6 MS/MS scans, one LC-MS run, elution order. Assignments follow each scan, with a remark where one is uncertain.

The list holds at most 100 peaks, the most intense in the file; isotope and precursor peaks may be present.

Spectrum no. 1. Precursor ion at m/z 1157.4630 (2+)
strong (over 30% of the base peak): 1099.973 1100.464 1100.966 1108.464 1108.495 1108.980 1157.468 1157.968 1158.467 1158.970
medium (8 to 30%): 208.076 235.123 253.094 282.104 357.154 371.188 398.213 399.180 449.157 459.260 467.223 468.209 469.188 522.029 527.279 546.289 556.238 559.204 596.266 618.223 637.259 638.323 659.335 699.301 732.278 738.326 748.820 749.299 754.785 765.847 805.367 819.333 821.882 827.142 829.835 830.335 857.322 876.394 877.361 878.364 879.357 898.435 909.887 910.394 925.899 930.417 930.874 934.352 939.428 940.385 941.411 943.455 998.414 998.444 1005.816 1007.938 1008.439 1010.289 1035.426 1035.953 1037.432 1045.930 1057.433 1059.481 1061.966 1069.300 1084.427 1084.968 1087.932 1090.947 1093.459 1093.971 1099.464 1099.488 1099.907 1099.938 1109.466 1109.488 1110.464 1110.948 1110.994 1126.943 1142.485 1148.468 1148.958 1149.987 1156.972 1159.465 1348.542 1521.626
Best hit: DSPVC[+57.0215]PHFTTN[+0.9840]GNENSS[+79.9663]IEK
Chance of being right: 45%
Other candidates: DSPVC[+57.0215]PHFTTNGN[+0.9840]ENSS[+79.9663]IEK (5%)
Ion assignments (first sequence): b3-H2O (282.104) | b4 (399.180) | y4 (556.238) | y11++ (637.259) | y6-H3PO4 (659.335) | y14++ (829.835) | y14++ M+1 (830.335) | y15++ (878.364) | b8 (940.385) | b19-H3PO4++ (1035.426) | y9 (1057.433) | b19++ (1084.427) | y19-H2O++ (1090.947) | y19++ (1099.973) | precursor-H3PO4++ (1108.495) | b10 (1142.485) | precursor-H2O++ (1148.468) | precursor++ (1157.468) | precursor++ M+1 (1157.968) | precursor++ M+2 (1158.467) | precursor++ M+3 (1158.970) | y13 (1521.626)

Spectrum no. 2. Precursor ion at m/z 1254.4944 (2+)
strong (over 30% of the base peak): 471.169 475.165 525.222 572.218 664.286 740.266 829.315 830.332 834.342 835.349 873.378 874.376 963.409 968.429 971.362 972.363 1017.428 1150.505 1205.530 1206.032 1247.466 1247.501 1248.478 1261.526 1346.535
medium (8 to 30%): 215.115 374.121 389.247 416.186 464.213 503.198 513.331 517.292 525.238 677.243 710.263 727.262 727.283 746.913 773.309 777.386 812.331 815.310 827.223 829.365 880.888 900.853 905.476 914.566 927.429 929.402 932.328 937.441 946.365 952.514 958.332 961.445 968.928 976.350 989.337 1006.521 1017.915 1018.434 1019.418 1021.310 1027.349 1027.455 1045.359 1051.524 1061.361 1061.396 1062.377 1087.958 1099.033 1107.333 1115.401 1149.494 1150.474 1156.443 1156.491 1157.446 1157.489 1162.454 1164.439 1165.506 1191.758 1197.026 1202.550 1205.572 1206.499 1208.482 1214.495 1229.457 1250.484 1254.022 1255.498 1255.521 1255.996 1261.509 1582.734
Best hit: TEEDPEGAM[+15.9949]SVVSVETS[+79.9663]DDGTTR
Chance of being right: 55%
Other candidates: TEEDPEGAM[+15.9949]SVVSVETSDDGT[+79.9663]TR (15%); TEEDPEGAM[+15.9949]SVVSVETSDDGTT[+79.9663]R (10%); TEEDPEGAM[+15.9949]SVVSVET[+79.9663]SDDGTTR (5%)
These differ only in where the modification sits.
Organism: Homo sapiens
Ion assignments (first sequence): internal-EEDP (471.169) | b4 (475.165) | b5 (572.218) | y6 (664.286) | b7-H2O (740.266) | b8 (829.315) | y8-H3PO4 (834.342) | y8 (932.328) | b9-H2O (958.332) | y9-H3PO4 (963.409) | y19-H3PO4++ (968.429) | y19-H3PO4++ M+1 (968.928) | b9 (976.350) | y19++ (1017.428) | b10-H2O (1045.359) | y9 (1061.361) | y11-H3PO4 (1149.494) | b11 (1162.454) | precursor-H3PO4++ (1205.530) | precursor-H3PO4++ M+1 (1206.032) | y11-H2O (1229.457) | y11 (1247.466) | y11 M+1 (1248.478) | b12 (1261.526) | y12 (1346.535)

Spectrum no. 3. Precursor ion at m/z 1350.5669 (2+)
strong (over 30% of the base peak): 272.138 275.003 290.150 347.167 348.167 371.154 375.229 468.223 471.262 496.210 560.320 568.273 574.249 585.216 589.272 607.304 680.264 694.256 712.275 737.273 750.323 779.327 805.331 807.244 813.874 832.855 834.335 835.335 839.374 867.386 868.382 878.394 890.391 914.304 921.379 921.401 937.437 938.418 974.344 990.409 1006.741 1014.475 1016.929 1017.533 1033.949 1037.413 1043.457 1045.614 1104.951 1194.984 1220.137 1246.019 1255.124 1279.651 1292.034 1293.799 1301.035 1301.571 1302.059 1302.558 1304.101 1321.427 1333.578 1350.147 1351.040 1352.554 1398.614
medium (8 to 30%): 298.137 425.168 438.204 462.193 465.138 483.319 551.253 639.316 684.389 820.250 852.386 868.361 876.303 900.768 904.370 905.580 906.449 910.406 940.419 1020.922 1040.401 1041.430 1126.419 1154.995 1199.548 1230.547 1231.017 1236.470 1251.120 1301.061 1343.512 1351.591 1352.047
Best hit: AAQTESPAEAPSLTQES[+79.9663]SPGSMDGDR as its M+1 isotope
Chance of being right: 30%
Other candidates: AAQTES[+79.9663]PAEAPSLTQESSPGSMDGDR as its M+1 isotope (15%); AAQT[+79.9663]ESPAEAPSLTQESSPGSMDGDR as its M+1 isotope (10%); AAQTESPAEAPSLTQESS[+79.9663]PGSMDGDR as its M+1 isotope (10%)
These differ only in where the modification sits.
Ion assignments (first sequence): y2-H2O (272.138) | y2 (290.150) | y3 (347.167) | y3 M+1 (348.167) | y4 (462.193) | y6 (680.264) | y7 (737.273) | y8 (834.335) | y8 M+1 (835.335) | b9-H2O (867.386) | b9-NH3 (868.361) | b9-H2O M+1 (868.382) | y9 (921.379) | b10-H2O (938.418) | y10-H3PO4 (990.409) | precursor-H3PO4++ (1301.061) | precursor-H3PO4++ M+1 (1301.571)

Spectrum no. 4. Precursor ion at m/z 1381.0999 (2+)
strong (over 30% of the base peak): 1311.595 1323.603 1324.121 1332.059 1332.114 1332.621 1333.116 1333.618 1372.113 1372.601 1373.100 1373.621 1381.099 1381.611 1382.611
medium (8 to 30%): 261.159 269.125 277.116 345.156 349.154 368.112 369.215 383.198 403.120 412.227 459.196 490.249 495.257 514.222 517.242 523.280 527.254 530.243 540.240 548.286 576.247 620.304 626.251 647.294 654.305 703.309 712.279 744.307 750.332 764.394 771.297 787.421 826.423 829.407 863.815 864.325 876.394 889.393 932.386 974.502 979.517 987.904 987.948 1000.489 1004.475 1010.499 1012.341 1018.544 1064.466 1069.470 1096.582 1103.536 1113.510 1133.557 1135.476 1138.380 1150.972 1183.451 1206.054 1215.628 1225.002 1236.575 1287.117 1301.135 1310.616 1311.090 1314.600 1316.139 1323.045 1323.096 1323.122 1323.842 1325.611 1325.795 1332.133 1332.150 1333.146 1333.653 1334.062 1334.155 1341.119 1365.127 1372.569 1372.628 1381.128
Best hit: ERPT[+79.9663]PSLNNNC[+57.0215]TTSEDSLVLYNR as its M+1 isotope
Chance of being right: 15%
Other candidates: ERPTPS[+79.9663]LNNNC[+57.0215]TTSEDSLVLYNR as its M+1 isotope (10%); ERPTPSLNNNC[+57.0215]TTS[+79.9663]EDSLVLYNR as its M+1 isotope (5%)
These differ only in where the modification sits.
Ion assignments (first sequence): b2-NH3 (269.125) | b3 (383.198) | y4-NH3 (548.286) | y8 (979.517) | precursor-NH3++ (1372.113)

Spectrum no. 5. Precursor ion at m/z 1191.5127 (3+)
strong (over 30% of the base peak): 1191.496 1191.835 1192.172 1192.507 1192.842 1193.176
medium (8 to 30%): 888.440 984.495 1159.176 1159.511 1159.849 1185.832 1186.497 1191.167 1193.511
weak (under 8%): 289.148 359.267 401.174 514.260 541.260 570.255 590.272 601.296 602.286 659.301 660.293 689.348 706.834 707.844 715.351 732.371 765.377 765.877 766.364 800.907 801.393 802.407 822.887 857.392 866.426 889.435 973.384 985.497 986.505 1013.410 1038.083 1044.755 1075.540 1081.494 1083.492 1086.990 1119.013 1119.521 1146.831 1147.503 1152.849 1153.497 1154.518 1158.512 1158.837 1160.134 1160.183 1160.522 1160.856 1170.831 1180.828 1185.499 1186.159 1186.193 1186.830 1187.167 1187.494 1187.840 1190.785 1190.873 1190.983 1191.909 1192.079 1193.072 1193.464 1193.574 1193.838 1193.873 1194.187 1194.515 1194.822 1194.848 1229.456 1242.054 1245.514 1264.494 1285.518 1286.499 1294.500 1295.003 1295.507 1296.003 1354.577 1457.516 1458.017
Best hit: SPVQEASS[+79.9663]ATDTDTNSQEDPADTASVSSLSLSTGH
Chance of being right: 25%
Other candidates: SPVQEAS[+79.9663]SATDTDTNSQEDPADTASVSSLSLSTGH (20%); SPVQEASSAT[+79.9663]DTDTNSQEDPADTASVSSLSLSTGH (15%); SPVQEASSATDTDTNS[+79.9663]QEDPADTASVSSLSLSTGH (10%)
These differ only in where the modification sits.
Ion assignments (first sequence): y4 (401.174) | y5 (514.260) | b5 (541.260) | y6 (601.296) | y15-H2O++ (707.844) | y16++ (765.377) | y16++ M+1 (765.877) | y8 (801.393) | y17++ (822.887) | y9 (888.440) | precursor-H3PO4+++ (1158.837) | precursor-H3PO4+++ M+1 (1159.176) | precursor-H3PO4+++ M+2 (1159.511) | precursor-H3PO4+++ M+3 (1159.849) | precursor-H2O+++ (1185.499) | precursor-NH3+++ (1185.832) | precursor-NH3+++ M+1 (1186.159) | precursor-NH3+++ M+2 (1186.497) | precursor-NH3+++ M+3 (1186.830) | precursor+++ (1191.496) | precursor+++ M+1 (1191.835) | precursor+++ M+2 (1192.172) | precursor+++ M+3 (1192.507)

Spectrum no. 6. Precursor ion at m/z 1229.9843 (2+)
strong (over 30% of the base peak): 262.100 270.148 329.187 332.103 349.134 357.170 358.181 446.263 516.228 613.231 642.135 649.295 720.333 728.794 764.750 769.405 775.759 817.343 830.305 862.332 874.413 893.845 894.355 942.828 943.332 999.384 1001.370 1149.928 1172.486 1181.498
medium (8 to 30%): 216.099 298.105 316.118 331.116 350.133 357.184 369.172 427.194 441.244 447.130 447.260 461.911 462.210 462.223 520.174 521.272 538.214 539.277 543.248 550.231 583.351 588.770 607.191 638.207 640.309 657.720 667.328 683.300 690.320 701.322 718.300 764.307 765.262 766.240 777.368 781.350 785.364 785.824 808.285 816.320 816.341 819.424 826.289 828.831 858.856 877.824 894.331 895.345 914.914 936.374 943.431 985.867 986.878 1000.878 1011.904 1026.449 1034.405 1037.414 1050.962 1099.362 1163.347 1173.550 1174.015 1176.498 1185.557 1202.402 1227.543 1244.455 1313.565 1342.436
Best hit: KEEENADS[+79.9663]DDEGELQDLLSQD
Chance of being right: 99%
Other candidates: none
Calculated mass: 2457.9544 Da
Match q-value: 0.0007
Organism: Homo sapiens
Ion assignments: y2 (262.100) | y3-NH3 (332.103) | y3 (349.134) | b3-H2O (369.172) | y4 (462.223) | b4 (516.228) | b10++ (607.191) | b6-H2O (683.300) | y6 (690.320) | b6 (701.322) | b13++ (764.750) | b7 (816.341) | b16-H3PO4++ (893.845) | b16++ (942.828) | b16++ M+1 (943.332) | b17++ (999.384) | b11-H3PO4 (1244.455) | b11 (1342.436)

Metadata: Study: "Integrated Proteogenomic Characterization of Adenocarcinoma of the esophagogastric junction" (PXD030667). Sample organism: Homo sapiens. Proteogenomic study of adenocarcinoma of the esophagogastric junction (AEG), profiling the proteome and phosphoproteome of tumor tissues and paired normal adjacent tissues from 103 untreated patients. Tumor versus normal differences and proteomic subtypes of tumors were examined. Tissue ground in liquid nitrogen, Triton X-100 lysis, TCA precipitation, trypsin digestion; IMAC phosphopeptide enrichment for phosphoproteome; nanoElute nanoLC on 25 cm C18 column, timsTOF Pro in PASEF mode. Enzymatic digestion was performed using trypsin.